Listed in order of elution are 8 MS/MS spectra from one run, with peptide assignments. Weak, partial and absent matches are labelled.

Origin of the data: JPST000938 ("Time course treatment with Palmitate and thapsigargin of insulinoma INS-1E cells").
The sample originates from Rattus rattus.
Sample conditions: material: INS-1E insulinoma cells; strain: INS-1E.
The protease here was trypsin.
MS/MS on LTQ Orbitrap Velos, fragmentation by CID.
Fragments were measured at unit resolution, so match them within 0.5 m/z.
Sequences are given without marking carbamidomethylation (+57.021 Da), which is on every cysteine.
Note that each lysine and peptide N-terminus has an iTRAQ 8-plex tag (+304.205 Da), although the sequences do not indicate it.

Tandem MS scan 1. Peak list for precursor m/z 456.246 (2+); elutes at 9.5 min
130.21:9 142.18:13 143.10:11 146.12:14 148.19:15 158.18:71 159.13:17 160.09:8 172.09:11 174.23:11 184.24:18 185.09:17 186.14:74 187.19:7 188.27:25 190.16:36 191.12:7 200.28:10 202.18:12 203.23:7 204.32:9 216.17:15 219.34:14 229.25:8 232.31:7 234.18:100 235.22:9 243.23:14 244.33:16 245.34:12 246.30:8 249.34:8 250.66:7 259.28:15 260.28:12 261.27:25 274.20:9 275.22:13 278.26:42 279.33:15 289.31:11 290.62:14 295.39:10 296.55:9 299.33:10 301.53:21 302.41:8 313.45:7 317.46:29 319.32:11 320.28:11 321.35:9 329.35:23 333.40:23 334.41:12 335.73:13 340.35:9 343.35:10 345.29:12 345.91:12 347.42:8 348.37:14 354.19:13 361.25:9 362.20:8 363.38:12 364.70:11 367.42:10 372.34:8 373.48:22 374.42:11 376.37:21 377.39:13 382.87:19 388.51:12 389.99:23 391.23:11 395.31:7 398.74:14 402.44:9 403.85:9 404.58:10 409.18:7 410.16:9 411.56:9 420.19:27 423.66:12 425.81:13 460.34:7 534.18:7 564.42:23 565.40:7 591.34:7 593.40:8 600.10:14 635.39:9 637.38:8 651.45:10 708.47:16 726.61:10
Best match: unassigned

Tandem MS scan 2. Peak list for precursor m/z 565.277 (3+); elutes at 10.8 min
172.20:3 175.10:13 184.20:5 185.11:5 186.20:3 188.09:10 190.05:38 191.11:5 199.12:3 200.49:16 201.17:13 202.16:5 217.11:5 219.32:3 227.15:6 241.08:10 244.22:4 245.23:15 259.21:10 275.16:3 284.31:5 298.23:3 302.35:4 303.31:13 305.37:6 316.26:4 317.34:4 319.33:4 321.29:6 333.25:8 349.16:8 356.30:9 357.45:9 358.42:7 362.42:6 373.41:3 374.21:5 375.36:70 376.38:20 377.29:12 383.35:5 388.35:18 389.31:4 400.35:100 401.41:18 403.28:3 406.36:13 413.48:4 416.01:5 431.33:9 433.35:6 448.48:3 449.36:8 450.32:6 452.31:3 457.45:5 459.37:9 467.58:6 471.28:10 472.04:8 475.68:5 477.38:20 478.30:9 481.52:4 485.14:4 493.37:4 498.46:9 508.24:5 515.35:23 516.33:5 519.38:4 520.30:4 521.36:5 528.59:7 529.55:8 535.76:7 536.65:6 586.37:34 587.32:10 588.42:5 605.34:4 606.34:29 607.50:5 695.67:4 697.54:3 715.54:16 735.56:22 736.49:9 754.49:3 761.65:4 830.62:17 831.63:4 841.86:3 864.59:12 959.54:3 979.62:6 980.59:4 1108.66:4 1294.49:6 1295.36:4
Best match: not identified

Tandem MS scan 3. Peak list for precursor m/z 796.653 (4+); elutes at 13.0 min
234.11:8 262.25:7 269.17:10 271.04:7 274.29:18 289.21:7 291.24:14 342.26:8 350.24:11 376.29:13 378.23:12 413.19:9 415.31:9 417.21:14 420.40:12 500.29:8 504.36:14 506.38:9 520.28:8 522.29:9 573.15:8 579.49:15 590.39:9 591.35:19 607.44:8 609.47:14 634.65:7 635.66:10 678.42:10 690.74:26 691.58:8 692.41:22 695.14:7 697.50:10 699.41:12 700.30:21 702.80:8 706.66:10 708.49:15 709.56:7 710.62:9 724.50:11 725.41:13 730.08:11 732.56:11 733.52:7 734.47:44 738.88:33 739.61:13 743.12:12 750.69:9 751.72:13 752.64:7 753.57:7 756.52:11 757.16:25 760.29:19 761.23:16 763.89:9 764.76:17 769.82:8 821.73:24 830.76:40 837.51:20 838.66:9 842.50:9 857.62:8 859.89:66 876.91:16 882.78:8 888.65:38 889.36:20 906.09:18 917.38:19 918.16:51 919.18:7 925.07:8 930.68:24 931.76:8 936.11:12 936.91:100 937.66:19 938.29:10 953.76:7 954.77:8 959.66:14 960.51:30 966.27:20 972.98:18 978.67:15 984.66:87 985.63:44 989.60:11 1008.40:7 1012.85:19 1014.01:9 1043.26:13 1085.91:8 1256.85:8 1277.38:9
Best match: unassigned

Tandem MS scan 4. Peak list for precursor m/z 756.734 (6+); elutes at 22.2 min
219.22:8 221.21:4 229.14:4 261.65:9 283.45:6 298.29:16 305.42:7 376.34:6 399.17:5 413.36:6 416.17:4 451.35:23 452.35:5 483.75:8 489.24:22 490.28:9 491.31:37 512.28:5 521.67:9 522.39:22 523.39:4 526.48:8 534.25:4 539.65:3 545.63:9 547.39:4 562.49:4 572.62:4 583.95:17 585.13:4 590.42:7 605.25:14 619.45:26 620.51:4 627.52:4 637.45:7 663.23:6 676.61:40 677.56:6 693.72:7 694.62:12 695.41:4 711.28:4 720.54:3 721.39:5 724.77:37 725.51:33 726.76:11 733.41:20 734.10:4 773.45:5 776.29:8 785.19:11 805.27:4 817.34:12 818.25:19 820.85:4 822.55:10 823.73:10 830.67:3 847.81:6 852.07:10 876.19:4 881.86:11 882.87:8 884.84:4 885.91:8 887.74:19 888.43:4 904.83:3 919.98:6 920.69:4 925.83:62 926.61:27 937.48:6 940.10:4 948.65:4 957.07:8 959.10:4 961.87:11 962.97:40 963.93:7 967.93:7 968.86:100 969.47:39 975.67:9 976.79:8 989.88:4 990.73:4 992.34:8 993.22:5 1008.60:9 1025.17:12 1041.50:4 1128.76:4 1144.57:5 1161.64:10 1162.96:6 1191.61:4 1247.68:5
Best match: no peptide assigned

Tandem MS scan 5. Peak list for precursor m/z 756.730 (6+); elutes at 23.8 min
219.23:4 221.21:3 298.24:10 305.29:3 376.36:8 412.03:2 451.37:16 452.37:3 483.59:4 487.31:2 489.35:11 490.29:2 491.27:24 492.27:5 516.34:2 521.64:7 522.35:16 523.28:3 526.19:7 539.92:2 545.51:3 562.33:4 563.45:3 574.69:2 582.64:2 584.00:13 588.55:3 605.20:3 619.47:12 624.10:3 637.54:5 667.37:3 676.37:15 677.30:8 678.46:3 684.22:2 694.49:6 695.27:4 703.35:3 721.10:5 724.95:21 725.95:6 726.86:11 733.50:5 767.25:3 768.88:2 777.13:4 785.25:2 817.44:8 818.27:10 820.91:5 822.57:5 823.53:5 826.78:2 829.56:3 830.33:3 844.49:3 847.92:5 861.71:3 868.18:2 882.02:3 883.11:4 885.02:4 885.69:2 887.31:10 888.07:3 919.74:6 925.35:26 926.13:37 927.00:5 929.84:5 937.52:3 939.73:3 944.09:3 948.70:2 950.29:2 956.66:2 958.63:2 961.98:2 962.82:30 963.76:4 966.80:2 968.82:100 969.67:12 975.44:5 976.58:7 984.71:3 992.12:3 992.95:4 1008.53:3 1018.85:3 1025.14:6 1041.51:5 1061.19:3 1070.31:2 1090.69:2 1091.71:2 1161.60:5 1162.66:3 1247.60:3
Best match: unknown

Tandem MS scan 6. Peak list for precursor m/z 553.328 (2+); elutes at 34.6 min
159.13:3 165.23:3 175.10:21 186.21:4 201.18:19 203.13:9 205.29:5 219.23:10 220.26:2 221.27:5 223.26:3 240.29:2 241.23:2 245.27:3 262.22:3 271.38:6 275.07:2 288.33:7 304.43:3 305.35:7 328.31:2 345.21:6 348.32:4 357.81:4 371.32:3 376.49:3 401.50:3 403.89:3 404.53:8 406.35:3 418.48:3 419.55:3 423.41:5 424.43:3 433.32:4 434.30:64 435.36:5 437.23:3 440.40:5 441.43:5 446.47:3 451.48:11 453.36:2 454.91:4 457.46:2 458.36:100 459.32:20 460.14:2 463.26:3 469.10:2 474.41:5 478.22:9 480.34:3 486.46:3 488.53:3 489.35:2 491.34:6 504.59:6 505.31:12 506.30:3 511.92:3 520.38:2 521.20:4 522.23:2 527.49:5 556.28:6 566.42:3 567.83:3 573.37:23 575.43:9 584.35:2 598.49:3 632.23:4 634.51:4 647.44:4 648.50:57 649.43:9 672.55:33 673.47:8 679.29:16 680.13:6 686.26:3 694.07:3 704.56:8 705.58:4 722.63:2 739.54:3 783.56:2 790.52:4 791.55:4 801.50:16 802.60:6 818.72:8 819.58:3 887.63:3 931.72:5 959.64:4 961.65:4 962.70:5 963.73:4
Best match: EVDGLLR, probable, 85%
Peak annotations: {"175.10": "y1", "288.33": "y2", "401.50": "y3", "406.35": "a1", "434.30": "b1", "435.36": "b1 isotope", "458.36": "y4", "459.32": "y4 isotope", "505.31": "a2", "573.37": "y5", "648.50": "b3", "649.43": "b3 isotope", "672.55": "y6", "673.47": "y6 isotope", "818.72": "b5", "819.58": "b5 isotope", "931.72": "b6"}

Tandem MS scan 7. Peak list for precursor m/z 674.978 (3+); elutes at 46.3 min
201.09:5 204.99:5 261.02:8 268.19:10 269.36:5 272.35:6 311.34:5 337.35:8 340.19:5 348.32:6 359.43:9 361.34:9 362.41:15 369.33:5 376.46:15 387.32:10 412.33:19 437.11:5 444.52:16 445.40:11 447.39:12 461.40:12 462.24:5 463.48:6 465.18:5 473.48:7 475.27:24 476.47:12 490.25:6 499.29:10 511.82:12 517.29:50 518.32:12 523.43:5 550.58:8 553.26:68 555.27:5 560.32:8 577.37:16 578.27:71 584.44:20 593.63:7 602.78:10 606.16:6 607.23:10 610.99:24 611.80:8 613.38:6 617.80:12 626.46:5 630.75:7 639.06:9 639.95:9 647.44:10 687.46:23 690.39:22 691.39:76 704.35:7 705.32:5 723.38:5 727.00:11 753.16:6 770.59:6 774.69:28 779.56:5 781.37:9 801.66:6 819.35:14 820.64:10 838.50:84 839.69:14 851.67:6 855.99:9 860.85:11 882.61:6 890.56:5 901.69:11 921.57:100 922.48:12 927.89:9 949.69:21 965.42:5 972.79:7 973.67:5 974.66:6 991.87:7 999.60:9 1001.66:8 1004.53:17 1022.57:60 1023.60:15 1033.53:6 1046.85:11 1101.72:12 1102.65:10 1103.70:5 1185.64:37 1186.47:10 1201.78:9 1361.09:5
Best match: unidentified

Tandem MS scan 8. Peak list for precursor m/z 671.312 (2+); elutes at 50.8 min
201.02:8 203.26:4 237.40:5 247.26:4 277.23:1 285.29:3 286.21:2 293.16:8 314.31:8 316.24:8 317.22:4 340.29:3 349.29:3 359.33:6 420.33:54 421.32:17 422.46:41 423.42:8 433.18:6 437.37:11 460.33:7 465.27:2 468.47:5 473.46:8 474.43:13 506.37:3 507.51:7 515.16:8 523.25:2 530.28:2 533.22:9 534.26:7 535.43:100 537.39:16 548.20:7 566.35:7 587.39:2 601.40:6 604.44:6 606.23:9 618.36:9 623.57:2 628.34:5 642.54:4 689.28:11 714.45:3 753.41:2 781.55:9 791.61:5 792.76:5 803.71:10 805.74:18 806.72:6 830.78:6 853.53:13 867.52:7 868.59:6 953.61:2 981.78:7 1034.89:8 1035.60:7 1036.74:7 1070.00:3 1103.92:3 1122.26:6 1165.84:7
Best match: no confident match